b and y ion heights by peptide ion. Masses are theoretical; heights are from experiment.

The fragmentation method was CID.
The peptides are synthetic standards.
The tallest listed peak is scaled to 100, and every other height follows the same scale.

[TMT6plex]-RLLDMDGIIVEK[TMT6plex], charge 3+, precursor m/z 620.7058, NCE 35
(302.697 5) "y3++";
(306.723 2) "b3++";
(359.239 3) "y4++";
(364.237 35) "b4++";
(376.276 42) "y1";
(386.271 3) "b1";
(429.757 5) "b5++";
(444.292 11) "y6++";
(487.271 100) "b6++";
(499.355 2) "b2";
(505.318 65) "y2";
(515.781 47) "b7++";
(567.326 3) "y8++";
(572.323 66) "b8++";
(604.387 81) "y3";
(612.439 8) "b3";
(628.865 52) "b9++";
(678.400 32) "b10++";
(717.471 44) "y4";
(727.466 5) "b4";
(742.921 21) "b11++";
(830.555 3) "y5";
(887.576 37) "y6";
(973.534 5) "b6";
(1030.555 8) "b7";
(1133.644 10) "y8";
(1143.639 19) "b8";
(1256.723 5) "b9"

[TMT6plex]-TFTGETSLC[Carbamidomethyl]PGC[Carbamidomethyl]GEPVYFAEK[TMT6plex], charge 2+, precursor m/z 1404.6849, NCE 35
(478.286 2) "b2";
(505.318 7) "y2";
(576.355 14) "y3";
(579.334 6) "b3";
(636.355 6) "b4";
(723.424 13) "y4";
(765.398 21) "b5";
(866.446 17) "b6";
(886.487 22) "y5";
(953.478 21) "b7";
(985.556 2) "y6";
(1066.562 27) "b8";
(1082.608 66) "y7";
(1211.651 6) "y8";
(1226.592 70) "b9";
(1268.672 17) "y9";
(1323.645 2) "b10";
(1380.667 4) "b11";
(1428.703 4) "y10";
(1485.724 9) "y11";
(1540.697 7) "b12";
(1582.777 100) "y12";
(1597.719 3) "b13";
(1726.761 38) "b14";
(1742.808 22) "y13";
(1823.814 1) "b15";
(1855.892 6) "y14";
(1922.883 7) "b16";
(1942.924 10) "y15"

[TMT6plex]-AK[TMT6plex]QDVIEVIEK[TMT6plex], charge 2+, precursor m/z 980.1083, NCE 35
(301.207 3) "b1";
(376.276 20) "y1";
(500.813 3) "b5++";
(505.318 17) "y2";
(557.355 4) "b6++";
(618.402 17) "y3";
(621.877 14) "b7++";
(658.465 10) "b2";
(671.411 10) "b8++";
(717.471 18) "y4";
(727.953 3) "b9++";
(786.524 8) "b3";
(792.474 7) "b10++";
(830.008 13) "y10++";
(846.513 13) "y5";
(901.551 100) "b4";
(959.597 9) "y6";
(1000.619 13) "b5";
(1058.666 39) "y7";
(1113.703 14) "b6";
(1173.693 9) "y8";
(1242.746 26) "b7";
(1301.751 7) "y9";
(1341.814 20) "b8";
(1454.898 16) "b9";
(1583.941 17) "b10";
(1659.009 3) "y10"

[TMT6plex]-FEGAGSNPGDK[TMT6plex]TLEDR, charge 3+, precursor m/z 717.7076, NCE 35
(290.146 13) "y2";
(377.239 6) "b1";
(419.188 1) "y3";
(495.793 59) "y6++";
(506.281 13) "b2";
(532.273 2) "y4";
(553.306 4) "y7++";
(563.303 5) "b3";
(630.343 27) "y9++";
(633.320 4) "y5";
(634.340 10) "b4";
(687.365 8) "y10++";
(691.361 10) "b5";
(730.881 2) "y11++";
(759.901 12) "b11++";
(778.393 7) "b6";
(794.910 4) "y13++";
(810.425 8) "b12++";
(823.421 24) "y14++";
(866.967 7) "b13++";
(887.942 12) "y15++";
(892.436 22) "b7";
(931.488 54) "b14++";
(989.489 100) "b8";
(990.578 23) "y6";
(1046.510 2) "b9";
(1105.605 1) "y7";
(1161.537 26) "b10";
(1162.627 17) "y8";
(1259.679 3) "y9"

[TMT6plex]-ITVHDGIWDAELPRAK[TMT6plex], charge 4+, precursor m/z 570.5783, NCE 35
(340.718 9) "b4++";
(343.254 1) "b1";
(350.737 2) "y4++";
(376.276 4) "y1";
(398.232 25) "b5++";
(407.279 19) "y5++";
(426.742 43) "b6++";
(444.302 3) "b2";
(471.800 3) "y6++";
(483.285 33) "b7++";
(507.319 22) "y7++";
(533.961 2) "y12+++";
(543.370 21) "b3";
(564.832 16) "y8++";
(576.324 1) "b8++";
(579.648 5) "y13+++";
(633.838 17) "b9++";
(635.346 4) "b15+++";
(657.872 100) "y9++";
(669.356 4) "b10++";
(680.429 3) "b4";
(714.414 10) "y10++";
(733.878 11) "b11++";
(742.925 32) "y11++";
(790.420 1) "b12++";
(800.438 35) "y12++";
(965.562 1) "b7"